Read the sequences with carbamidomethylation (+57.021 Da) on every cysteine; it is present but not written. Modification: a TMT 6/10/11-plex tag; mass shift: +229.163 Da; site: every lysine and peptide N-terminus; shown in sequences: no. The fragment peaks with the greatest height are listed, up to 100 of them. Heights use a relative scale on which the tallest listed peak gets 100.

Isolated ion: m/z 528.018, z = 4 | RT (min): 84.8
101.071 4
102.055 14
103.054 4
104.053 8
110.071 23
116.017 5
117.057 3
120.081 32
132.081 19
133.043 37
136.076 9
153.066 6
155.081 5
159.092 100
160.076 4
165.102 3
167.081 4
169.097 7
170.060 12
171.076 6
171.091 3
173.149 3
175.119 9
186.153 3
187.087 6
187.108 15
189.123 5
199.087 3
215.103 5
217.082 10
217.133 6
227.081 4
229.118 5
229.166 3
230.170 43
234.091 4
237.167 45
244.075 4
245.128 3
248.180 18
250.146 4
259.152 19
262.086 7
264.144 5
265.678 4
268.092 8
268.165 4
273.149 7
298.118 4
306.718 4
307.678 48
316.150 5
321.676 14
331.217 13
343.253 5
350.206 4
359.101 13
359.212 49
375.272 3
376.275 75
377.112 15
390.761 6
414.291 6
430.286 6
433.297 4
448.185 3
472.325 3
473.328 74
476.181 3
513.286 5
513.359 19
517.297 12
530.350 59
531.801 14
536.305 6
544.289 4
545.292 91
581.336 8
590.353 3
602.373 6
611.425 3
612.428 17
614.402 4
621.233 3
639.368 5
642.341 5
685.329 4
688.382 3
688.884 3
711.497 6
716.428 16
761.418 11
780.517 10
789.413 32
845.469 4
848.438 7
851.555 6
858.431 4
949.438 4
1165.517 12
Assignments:
376.275,y1 +K
473.328,y2 +P
237.167,y2++
530.350,y3 +G
265.678,y3++
716.428,y4 +W
845.469,y5 +E
359.212,b1 +E
545.292,b2 +W
642.341,b3 +P
789.413,b4 +F
949.438,b5 +C
1165.517,b7 +TD
350.206,y4-NH3++
331.217,a1
517.297,a2
761.418,a4
155.081,internal GP
187.108,internal DV-CO
215.103,internal DV
217.082,internal TD
217.133,internal PF-CO
229.118,internal VE
234.091,internal CT-CO
244.075,internal CT-H2O
245.128,internal PF
262.086,internal CT
316.150,internal TDV
359.101,internal CTD-H2O
377.112,internal CTD
476.181,internal CTDV
621.233,internal PFCTD
102.055,E immonium
120.081,F immonium
133.043,C(cam) immonium
159.092,W immonium
230.170,cleaved tag
Putative peptide: EWPFCTDVEWGPK
How sure: 99%
Alternatives: n/a
Chemical formula: C93[13C]8H143N19[15N]2O26S
Matched intensity: 64%
Bonds covered: 11 of 12
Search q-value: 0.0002
Precursor neutral mass: 2108.043 Da

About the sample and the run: Source species: Oreochromis niloticus niloticus. The sample: fraction: 10. Peptides were produced with trypsin as the protease. These are HCD spectra acquired on Q Exactive.